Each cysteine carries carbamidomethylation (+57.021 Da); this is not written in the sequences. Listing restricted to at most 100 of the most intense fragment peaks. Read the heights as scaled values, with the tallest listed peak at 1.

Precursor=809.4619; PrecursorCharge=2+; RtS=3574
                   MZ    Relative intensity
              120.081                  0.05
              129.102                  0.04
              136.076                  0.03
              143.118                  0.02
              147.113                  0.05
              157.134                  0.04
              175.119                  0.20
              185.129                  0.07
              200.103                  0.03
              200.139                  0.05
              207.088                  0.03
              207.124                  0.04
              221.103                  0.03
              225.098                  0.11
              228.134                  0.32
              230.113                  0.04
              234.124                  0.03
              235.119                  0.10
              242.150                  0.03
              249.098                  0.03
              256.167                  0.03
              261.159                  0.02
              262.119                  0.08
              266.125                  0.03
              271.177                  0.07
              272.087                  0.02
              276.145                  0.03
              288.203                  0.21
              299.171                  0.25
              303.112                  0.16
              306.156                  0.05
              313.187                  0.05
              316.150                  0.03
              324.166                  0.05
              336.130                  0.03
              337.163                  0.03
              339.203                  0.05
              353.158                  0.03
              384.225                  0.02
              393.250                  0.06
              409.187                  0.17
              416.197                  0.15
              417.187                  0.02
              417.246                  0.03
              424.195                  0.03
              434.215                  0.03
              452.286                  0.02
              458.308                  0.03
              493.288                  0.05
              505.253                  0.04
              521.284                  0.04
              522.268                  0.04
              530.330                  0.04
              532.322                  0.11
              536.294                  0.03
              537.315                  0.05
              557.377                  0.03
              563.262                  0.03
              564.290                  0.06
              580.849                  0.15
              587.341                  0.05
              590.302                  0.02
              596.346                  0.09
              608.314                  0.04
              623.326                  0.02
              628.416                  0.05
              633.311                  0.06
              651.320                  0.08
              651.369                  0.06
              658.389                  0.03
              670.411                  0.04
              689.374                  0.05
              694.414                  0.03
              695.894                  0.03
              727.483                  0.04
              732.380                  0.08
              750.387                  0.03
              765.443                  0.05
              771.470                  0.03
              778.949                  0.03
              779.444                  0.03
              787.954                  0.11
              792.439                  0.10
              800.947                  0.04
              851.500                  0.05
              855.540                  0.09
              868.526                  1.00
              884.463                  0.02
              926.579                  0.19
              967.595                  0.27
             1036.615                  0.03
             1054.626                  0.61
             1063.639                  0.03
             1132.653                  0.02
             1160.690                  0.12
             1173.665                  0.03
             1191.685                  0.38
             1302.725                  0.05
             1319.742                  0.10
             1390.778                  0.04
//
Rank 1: [Carbamyl]-ALAQHSVPLQLELR, 90%
Calculated monoisotopic mass: 1616.8998 Da
Error: +5.8 ppm
Cleavages seen: 12 of 13
Species: Homo sapiens
Order taken from the database: A1-L2
Annotated peaks: 157.134 = int(LA-CO), 175.119 = y1, 185.129 = int(LA), 200.103 = int(AQ), 200.139 = a2, 207.088 = int(HS-H2O), 225.098 = int(HS), 228.134 = b2, 242.150 = int(LQ), 266.125 = int(QH), 271.177 = a3, 288.203 = y2, 299.171 = b3, 306.156 = int(HSV-H2O), 313.187 = int(LAQ), 324.166 = int(HSV), 337.163 = int(AQH), 339.203 = int(PLQ), 353.158 = int(QHS), 417.246 = y3, 424.195 = int(AQHS), 452.286 = int(PLQL), 530.330 = y4, 536.294 = a5, 564.290 = b5, 587.341 = y10-H2O(2+), 596.346 = y10(2+), 623.326 = a6, 633.311 = b6-H2O, 651.320 = b6, 651.369 = y11-H2O(2+), 658.389 = y5, 694.414 = int(PLQLEL), 695.894 = y12(2+), 732.380 = b7-H2O, 750.387 = b7, 771.470 = y6, 800.947 = parent-NH3(2+), 851.500 = y7-NH3, 868.526 = y7, 967.595 = y8, 1036.615 = y9-H2O, 1054.626 = y9, 1173.665 = y10-H2O, 1191.685 = y10, 1302.725 = y11-NH3, 1319.742 = y11, 1390.778 = y12

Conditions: In terms of species, the sample is from Homo sapiens. Experimental condition: clinical group: histologically normal; time: adult; material: CD4+ T cells; extract: basic reversed-phase peptide fractionation; method: basic reversed-phase fractionation, LTQ Orbitrap Elite; fraction: 17. Fragmentation = HCD.